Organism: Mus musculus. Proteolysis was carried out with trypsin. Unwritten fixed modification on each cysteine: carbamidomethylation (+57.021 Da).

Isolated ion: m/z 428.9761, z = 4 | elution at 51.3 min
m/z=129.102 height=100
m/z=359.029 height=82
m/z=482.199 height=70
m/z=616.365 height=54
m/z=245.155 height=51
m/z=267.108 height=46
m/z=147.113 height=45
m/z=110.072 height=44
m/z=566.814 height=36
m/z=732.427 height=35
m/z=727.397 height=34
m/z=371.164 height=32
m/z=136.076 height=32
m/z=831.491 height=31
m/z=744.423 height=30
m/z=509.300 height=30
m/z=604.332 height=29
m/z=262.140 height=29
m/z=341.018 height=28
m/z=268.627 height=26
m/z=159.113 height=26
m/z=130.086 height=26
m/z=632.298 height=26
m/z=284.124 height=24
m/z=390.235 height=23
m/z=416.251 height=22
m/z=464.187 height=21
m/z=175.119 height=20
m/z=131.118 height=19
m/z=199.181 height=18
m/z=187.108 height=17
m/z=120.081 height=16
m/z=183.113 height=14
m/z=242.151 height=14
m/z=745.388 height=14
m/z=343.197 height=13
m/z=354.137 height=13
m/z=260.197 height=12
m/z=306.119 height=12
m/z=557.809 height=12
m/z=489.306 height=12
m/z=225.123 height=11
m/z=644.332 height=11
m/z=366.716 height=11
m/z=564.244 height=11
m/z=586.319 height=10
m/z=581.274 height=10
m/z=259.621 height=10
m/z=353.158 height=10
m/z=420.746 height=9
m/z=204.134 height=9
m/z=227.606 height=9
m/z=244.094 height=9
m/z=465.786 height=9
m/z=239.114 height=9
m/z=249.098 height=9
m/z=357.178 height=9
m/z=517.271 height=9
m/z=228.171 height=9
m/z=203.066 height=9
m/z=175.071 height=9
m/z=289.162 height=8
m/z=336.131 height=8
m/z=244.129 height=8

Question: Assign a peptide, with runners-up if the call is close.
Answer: HESQVDSVVKDVKDK (prob. 0.99)

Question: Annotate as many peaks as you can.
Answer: imm(H) = 110.072, y1-H2O = 129.102, y1-NH3 = 130.086, y1 = 147.113, internal-DS-CO = 175.071, y3-NH3²⁺ = 187.108, internal-DS = 203.066, internal-VK = 228.171, a2 = 239.114, y2-H2O = 244.129, y4²⁺ = 245.155, b2-H2O = 249.098, y2 = 262.140, b2 = 267.108, b3-H2O = 336.131, internal-VKD = 343.197, b3 = 354.137, y6²⁺ = 366.716, y3 = 390.235, y7²⁺ = 416.251, b4-H2O = 464.187, y8²⁺ = 465.786, b4 = 482.199, y4 = 489.306, y9²⁺ = 509.300, y10-H2O²⁺ = 557.809, b5-NH3 = 564.244, y10²⁺ = 566.814, y5-H2O = 586.319, y5 = 604.332, y6 = 732.427, y7 = 831.491